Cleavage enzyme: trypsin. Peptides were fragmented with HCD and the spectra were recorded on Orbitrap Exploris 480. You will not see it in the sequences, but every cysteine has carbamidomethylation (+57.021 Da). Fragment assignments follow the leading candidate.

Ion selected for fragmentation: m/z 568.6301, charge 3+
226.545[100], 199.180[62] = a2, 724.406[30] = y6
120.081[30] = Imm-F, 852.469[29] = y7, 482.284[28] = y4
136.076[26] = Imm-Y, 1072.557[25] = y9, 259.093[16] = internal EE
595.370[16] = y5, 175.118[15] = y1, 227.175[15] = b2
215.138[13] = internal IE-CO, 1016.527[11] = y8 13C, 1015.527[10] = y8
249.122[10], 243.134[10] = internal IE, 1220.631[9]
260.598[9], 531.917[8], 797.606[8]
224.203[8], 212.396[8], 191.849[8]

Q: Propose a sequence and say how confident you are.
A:
  IIEEFGYQEIGHLR | 0.99

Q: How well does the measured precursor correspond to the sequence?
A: Theoretical m/z = 568.6299, thus error = +0.4 ppm.

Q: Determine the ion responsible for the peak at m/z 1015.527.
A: Peak m/z 1015.527 -> y8: the last 8 residues (YQEIGHLR), charge 1+.